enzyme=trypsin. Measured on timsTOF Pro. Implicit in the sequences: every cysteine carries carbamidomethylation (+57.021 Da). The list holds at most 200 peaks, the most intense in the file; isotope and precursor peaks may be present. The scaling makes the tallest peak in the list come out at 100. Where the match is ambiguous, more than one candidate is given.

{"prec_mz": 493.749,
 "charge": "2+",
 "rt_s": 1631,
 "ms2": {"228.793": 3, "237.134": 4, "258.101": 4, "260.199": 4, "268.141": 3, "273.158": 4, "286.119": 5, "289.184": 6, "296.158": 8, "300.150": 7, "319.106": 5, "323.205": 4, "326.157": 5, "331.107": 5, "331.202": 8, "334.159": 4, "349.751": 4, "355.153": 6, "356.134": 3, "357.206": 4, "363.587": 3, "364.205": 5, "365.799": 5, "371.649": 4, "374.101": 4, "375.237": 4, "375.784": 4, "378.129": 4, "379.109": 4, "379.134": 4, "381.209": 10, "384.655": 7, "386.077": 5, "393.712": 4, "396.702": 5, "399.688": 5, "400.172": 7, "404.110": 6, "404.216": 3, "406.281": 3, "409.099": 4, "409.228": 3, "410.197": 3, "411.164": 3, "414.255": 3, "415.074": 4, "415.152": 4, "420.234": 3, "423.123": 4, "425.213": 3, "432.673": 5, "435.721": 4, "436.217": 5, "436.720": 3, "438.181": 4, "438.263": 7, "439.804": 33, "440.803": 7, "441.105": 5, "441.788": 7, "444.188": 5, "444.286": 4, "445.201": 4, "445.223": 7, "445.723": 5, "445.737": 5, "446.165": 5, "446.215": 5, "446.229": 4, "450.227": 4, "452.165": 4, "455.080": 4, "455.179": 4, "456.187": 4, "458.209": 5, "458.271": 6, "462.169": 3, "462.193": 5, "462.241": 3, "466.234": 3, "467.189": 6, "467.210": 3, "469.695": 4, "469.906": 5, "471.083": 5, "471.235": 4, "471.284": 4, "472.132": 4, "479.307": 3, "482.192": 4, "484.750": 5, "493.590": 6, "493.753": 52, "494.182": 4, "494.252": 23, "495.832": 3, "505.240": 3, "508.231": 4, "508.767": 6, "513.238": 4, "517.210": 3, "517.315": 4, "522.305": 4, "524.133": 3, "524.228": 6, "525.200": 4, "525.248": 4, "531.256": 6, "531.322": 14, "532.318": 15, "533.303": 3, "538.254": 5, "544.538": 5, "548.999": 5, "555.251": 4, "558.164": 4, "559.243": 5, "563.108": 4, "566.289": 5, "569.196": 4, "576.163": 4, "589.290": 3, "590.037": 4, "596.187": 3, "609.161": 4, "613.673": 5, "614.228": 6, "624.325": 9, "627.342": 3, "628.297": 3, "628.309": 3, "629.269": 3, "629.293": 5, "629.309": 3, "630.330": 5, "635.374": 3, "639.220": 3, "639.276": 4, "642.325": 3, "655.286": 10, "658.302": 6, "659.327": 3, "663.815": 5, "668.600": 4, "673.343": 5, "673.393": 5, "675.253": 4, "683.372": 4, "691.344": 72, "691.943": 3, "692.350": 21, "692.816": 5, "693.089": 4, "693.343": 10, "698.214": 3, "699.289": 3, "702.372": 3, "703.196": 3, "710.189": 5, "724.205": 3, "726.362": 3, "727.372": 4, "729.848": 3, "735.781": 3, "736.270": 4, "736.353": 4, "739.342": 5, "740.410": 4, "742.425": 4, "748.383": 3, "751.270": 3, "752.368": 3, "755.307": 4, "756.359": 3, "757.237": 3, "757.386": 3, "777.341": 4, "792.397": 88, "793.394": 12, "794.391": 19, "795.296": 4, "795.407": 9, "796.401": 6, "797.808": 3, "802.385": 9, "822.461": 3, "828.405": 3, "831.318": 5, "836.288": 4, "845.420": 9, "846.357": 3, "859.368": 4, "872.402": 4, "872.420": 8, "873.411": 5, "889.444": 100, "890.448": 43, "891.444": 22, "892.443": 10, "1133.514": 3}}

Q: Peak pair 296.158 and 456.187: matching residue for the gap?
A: Taking the difference yields 160.029, in agreement with cysteine (C) with carbamidomethylation, residue mass 160.031.

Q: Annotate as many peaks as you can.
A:
296.158 → b3
331.202 → y3
396.702 → y7²⁺
436.217 → y8-H2O²⁺
436.720 → y8-H2O²⁺+i
438.181 → b4-H2O
444.286 → y4
445.223 → y8²⁺
445.723 → y8²⁺+i
446.165 → PTCS internal
456.187 → b4
484.750 → p-H2O²⁺
493.753 → p²⁺
494.252 → p²⁺+i
525.200 → b5-H2O
531.322 → y5
673.343 → y6-H2O
691.344 → y6
692.350 → y6+i
792.397 → y7
793.394 → y7+i
794.391 → b8-H2O
872.420 → y8-NH3
889.444 → y8
890.448 → y8+i
891.444 → y8+2i
892.443 → y8+3i

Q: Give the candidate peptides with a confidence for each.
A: PPTCSLVGR
Estimated confidence: probable, 90%

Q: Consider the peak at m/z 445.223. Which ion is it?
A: For m/z 445.223, the assignment is y8²⁺: the last 8 residues (PTCSLVGR), charge 2+.

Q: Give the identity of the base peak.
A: The ion observed at m/z 889.444 is y8. It represents the last 8 residues (PTCSLVGR), charge 1+.